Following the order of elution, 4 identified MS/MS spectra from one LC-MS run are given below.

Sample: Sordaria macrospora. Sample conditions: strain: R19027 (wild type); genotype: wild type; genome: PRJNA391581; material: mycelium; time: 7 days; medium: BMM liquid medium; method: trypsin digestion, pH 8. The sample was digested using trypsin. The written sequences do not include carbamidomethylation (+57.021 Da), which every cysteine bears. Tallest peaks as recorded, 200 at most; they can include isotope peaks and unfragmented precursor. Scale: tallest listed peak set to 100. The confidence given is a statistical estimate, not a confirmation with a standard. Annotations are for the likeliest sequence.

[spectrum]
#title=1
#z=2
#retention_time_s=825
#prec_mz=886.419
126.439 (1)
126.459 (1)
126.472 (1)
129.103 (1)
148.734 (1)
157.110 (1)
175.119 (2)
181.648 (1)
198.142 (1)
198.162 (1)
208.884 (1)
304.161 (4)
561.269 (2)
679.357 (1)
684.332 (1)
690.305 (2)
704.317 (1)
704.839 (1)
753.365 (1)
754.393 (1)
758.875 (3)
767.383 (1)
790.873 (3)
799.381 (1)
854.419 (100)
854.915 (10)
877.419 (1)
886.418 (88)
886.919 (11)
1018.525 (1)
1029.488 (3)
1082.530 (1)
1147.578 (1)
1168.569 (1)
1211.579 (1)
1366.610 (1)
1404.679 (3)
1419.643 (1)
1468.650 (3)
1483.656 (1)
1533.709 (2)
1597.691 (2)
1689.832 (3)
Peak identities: y1-H2O+ = 157.110, y1+ = 175.119, y2+ = 304.161, y4+ = 561.269, b7-CH4SO+ = 679.357, y5+ = 690.305, y13-CH4SO++ = 767.383, y13-NH3++ = 790.873, y13++ = 799.381, precursor-CH4SO++ = 854.419, precursor-CH4SO++ isotope = 854.915, precursor-H2O++ = 877.419, precursor++ = 886.418, precursor++ isotope = 886.919, b10-CH4SO+ = 1018.525, y8+ = 1029.488, b10+ = 1082.530, b11-CH4SO+ = 1147.578, y9-NH3+ = 1168.569, b11+ = 1211.579, b13-CH4SO+ = 1404.679, b13+ = 1468.650, y12-NH3+ = 1483.656, b14-CH4SO+ = 1533.709, b14+ = 1597.691
Possible identities:
  SSPPM[Oxidation]ARPIEEQEER - fairly confident, 90%
Share of listed intensity explained: 95%
Observed mass: 1770.823 Da

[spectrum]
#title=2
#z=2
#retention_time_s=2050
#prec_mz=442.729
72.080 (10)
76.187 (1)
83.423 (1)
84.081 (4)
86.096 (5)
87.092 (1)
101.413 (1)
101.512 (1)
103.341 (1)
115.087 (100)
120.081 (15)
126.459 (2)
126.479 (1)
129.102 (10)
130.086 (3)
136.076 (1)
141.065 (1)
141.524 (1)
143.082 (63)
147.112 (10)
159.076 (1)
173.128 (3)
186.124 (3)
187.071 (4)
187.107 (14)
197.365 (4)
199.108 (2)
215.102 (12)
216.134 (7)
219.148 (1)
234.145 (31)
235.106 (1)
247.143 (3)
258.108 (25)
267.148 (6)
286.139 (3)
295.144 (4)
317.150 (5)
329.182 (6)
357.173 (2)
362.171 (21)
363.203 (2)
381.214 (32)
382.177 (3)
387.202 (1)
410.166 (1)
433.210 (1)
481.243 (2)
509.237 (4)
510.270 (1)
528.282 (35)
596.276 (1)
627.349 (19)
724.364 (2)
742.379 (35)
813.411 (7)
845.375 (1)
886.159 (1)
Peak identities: imm V = 72.080, imm K-NH3 = 84.081, a2+ = 115.087, imm F = 120.081, y1-H2O+ = 129.102, y1-NH3+ = 130.086, b2+ = 143.082, y1+ = 147.112, int. AD-CO = 159.076, int. AD = 187.071, int. DV-CO = 187.107, int. DV = 215.102, y2-H2O+ = 216.134, int. VF-CO = 219.148, y2+ = 234.145, int. FS = 235.106, int. VF = 247.143, b3+ = 258.108, int. FF-CO = 267.148, int. ADV = 286.139, int. FF = 295.144, a4+ = 329.182, b4+ = 357.173, int. DVF = 362.171, y3-H2O+ = 363.203, y3+ = 381.214, int. FFS = 382.177, int. ADVF = 433.210, int. VFFS = 481.243, int. DVFF = 509.237, y4-H2O+ = 510.270, y4+ = 528.282, y5+ = 627.349, y6-H2O+ = 724.364, y6+ = 742.379, y7+ = 813.411
Possible identities:
  AADVFFSK - confident, 99%
Share of listed intensity explained: 93%
Observed mass: 883.443 Da

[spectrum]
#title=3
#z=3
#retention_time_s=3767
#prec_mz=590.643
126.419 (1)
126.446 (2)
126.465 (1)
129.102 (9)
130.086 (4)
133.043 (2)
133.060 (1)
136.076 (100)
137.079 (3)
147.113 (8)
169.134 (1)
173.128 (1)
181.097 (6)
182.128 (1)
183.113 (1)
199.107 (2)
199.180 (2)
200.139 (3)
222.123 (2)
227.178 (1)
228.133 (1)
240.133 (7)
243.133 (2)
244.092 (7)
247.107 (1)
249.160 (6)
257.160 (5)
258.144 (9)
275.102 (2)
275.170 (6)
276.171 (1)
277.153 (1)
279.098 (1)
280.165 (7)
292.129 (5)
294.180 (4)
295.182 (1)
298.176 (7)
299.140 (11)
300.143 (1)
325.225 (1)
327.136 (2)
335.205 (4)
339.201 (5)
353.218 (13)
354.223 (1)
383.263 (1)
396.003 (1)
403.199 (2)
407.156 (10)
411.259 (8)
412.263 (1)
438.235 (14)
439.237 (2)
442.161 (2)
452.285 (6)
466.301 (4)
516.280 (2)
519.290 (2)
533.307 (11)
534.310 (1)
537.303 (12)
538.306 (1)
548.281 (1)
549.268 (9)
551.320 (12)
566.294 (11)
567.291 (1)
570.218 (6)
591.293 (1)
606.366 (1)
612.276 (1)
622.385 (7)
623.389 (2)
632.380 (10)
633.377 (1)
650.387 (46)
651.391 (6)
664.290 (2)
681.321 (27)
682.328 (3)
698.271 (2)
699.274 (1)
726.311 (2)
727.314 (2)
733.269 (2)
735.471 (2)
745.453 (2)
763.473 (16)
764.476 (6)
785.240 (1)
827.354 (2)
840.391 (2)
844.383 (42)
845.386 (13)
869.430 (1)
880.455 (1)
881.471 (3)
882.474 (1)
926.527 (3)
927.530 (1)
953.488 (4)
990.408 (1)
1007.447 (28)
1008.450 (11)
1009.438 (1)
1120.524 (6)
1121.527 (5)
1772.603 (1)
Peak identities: y1-H2O+ = 129.102, y1-NH3+ = 130.086, imm Y = 136.076, imm Y isotope = 137.079, y1+ = 147.113, int. PT-H2O = 181.097, int. PT = 199.107, b2-H2O+ = 222.123, b2+ = 240.133, int. DQ = 244.092, int. LY-CO = 249.160, y2-H2O+ = 257.160, y2-NH3+ = 258.144, y2+ = 275.170, y2+ isotope = 276.171, int. LY = 277.153, int. YD = 279.098, int. PTV-H2O = 280.165, int. QY = 292.129, int. PTV = 298.176, int. YY-CO = 299.140, int. YY-CO isotope = 300.143, a3+ = 325.225, int. YY = 327.136, b3-H2O+ = 335.205, b3+ = 353.218, b3+ isotope = 354.223, int. YDQ = 407.156, int. IPTV = 411.259, int. IPTV isotope = 412.263, y3+ = 438.235, y3+ isotope = 439.237, int. YYD = 442.161, b5-H2O+ = 533.307, b5-H2O+ isotope = 534.310, y4-H2O+ = 548.281, y4-NH3+ = 549.268, b5+ = 551.320, y4+ = 566.294, int. YYDQ = 570.218, b6-H2O+ = 632.380, b6+ = 650.387, b6+ isotope = 651.391, y5-NH3+ = 664.290, y5+ = 681.321, y5+ isotope = 682.328, b7+ = 763.473, b7+ isotope = 764.476, y6-NH3+ = 827.354, y6+ = 844.383, y6+ isotope = 845.386, b8+ = 926.527, b8+ isotope = 927.530, y7+ = 1007.447, y7+ isotope = 1008.450, y8+ = 1120.524, y8+ isotope = 1121.527
Possible identities:
  [Gln->pyro-Glu]-QKIPTVLYYDQYQK - confident, 99%
Share of listed intensity explained: 84%
Observed mass: 1768.907 Da

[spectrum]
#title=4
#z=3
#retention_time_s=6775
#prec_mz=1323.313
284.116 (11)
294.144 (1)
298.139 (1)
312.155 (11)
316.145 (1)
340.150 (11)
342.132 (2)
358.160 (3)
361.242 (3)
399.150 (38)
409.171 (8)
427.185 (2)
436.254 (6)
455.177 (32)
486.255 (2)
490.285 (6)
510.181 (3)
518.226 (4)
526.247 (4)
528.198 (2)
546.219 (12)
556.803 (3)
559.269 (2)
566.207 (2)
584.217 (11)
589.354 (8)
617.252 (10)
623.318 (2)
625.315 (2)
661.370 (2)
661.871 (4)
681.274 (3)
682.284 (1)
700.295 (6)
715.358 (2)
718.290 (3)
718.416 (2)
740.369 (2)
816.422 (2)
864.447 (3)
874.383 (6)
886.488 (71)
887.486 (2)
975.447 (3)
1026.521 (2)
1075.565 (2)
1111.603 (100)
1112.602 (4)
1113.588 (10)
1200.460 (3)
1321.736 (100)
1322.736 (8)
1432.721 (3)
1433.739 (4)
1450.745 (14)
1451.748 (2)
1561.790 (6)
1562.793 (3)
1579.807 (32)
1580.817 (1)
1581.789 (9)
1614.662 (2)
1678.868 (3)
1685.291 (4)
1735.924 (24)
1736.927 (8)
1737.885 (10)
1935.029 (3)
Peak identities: int. EPA = 298.139, b3-NH3+ = 340.150, int. IDE = 358.160, y3+ = 361.242, int. PADD = 399.150, int. PLPQ = 436.254, b4-NH3+ = 455.177, y4+ = 490.285, int. PAEVE = 526.247, int. PADDF = 546.219, b5-NH3+ = 584.217, y5+ = 589.354, int. PADDFA = 617.252, y12++ = 661.370, b6-NH3+ = 681.274, y8+ = 886.488, y8+ isotope = 887.486, y10+ = 1111.603, y10+ isotope = 1112.602, b11-NH3+ = 1200.460, y13-NH3+ = 1433.739, y14-H2O+ = 1561.790, y14-H2O+ isotope = 1562.793, y14+ = 1579.807, y14+ isotope = 1580.817, y15+ = 1678.868, y16+ = 1735.924, y16+ isotope = 1736.927
Possible identities:
  QDIDEPADDFATGVTTQVESLGVEEPLPQPAEVEITK - fairly confident, 90%
Share of listed intensity explained: 61%
Observed mass: 3966.917 Da